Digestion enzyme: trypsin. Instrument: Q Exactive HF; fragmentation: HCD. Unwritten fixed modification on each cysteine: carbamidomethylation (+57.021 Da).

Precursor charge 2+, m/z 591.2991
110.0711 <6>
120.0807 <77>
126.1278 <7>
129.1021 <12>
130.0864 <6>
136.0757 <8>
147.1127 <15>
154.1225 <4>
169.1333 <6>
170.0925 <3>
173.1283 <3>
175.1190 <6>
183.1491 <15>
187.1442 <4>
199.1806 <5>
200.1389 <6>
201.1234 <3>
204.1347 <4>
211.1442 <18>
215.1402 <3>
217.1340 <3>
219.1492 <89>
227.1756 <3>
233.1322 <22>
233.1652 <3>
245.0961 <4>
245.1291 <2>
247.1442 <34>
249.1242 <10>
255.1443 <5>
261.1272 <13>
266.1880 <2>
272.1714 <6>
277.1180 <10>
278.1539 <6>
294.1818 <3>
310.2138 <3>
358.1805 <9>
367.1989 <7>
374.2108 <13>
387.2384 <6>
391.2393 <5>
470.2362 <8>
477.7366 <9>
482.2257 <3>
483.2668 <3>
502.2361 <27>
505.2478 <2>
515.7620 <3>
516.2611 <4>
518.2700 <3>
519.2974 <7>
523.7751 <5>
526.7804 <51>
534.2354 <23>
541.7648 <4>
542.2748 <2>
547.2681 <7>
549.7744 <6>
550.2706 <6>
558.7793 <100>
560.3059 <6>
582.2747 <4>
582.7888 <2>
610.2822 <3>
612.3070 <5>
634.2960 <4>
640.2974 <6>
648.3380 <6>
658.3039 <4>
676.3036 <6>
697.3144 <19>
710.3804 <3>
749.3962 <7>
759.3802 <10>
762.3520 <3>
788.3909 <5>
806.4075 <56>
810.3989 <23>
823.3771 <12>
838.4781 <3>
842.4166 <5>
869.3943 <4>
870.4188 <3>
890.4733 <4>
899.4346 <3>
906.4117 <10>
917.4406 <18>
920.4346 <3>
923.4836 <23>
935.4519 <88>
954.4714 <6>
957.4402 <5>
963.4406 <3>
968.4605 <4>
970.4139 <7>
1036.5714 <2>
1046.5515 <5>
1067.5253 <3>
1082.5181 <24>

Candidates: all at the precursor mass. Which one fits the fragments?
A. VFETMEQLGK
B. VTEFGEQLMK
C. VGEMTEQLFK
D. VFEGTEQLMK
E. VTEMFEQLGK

VFEGTEQLMK (D). The number of matched b and y ions is 7 for A, 8 for B, 4 for C, 11 for D and 5 for E.

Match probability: 99%
What each peak is: imm. F 120.0807; y1-H2O 129.1021; y1-NH3 130.0864; y1 147.1127; a2 219.1492; b2 247.1442; internal FE-CO 249.1242; y2-NH3 261.1272; internal FE 277.1180; y2 278.1539; b3-H2O 358.1805; y3-NH3 374.2108; y3 391.2393; internal EQLM 502.2361; y4 519.2974; y9++ 541.7648; precursor-NH3++ 582.7888; y5 648.3380; y6 749.3962; y7-H2O 788.3909; y7 806.4075; y8-H2O 917.4406; y8 935.4519; y9 1082.5181